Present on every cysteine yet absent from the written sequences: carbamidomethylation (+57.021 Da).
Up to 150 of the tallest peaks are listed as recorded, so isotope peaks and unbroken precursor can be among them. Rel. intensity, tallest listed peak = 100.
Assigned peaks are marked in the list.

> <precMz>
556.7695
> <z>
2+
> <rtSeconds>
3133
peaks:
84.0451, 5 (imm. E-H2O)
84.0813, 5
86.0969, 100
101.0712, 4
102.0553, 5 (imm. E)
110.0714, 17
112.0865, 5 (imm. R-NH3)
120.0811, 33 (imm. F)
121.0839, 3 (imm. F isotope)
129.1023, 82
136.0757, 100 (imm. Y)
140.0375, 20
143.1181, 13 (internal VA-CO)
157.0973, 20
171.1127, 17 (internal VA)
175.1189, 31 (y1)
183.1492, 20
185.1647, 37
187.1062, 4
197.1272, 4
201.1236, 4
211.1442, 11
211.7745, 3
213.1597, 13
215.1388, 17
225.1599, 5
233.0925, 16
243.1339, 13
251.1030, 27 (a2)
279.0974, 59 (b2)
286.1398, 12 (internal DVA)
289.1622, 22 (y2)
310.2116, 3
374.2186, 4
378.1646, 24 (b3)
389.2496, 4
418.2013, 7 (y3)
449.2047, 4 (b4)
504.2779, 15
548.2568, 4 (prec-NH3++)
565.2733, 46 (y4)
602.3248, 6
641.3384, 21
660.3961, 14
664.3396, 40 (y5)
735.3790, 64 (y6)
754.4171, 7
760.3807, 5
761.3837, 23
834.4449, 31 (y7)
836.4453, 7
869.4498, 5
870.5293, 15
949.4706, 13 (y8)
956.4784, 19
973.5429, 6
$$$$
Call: YDVAVFENR
Assignment confidence: 90%
Runners-up: none
Modifications: none
Molecular formula: C50H73N13O16
Calculated mass: 1111.5298 Da
Precursor error: -4.8 ppm
Matched intensity: 51%
Precursor neutral mass: 1111.524 Da

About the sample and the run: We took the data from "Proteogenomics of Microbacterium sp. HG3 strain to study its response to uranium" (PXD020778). The sample originates from Microbacterium sp. Sample conditions: strain: HG3. The proteins had been digested by trypsin. The mass spectrometer used for acquisition was Q Exactive HF.